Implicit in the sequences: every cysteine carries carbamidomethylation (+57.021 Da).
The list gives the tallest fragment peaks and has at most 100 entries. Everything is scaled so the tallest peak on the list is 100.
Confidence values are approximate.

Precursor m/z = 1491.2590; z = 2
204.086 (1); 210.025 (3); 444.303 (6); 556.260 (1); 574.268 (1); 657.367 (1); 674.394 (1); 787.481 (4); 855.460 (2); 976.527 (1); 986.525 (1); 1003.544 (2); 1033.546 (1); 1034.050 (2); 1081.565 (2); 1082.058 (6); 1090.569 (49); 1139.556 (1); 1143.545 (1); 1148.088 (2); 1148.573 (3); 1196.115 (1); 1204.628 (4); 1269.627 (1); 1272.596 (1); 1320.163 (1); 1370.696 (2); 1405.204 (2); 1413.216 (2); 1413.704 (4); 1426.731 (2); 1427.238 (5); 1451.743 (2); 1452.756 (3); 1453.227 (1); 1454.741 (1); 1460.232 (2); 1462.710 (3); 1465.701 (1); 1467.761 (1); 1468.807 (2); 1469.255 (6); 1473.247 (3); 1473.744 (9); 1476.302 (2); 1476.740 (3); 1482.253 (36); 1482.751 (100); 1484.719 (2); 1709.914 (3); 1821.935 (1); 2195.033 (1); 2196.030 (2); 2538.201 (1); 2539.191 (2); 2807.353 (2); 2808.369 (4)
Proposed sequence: ELTTEIDNNIEQISSYKSEITELRR
Probability: 0.99
Monoisotopic mass: 2980.4989 Da; Mass error: +1.5 ppm; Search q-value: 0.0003; Protein match: Keratin, type I cytoskeletal 10 (KRT10, P13645); Protein's organism: Homo sapiens; Neutral mass: 2980.503 Da; Residues the ladder does not order: L2-E5, Q12-K17, S18-E19, T21-E22, L23-R25
Identified fragments: precursor-NH3^2 = 1482.751, y18^2 = 1090.569, precursor-H2O^2 = 1482.253, y3 = 444.303, y18-NH3^2 = 1082.058, y24^2+i = 1427.238, y20^2 = 1204.628, y6 = 787.481, y14 = 1709.914, y12-NH3+i = 1452.756, y12-NH3 = 1451.743, y8 = 1003.544, y14^2 = 855.460, y24^2 = 1426.731, y18-H2O^2 = 1081.565, b22+i = 2539.191, y17^2+i = 1034.050, y19^2 = 1148.088, b19+i = 2196.030, y15-NH3 = 1821.935, y8-NH3 = 986.525, y17^2 = 1033.546, b5 = 574.268, y16^2 = 976.527, y20-NH3^2 = 1196.115, b19 = 2195.033, b10 = 1143.545, b11 = 1272.596, b22 = 2538.201, y19-NH3^2 = 1139.556, y5 = 674.394, b5-H2O = 556.260, y5-NH3 = 657.367

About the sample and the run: Origin (species): Homo sapiens. Conditions of this sample: material: reconstructed human epidermis. Digested with trypsin. Acquisition was done on Q Exactive HF.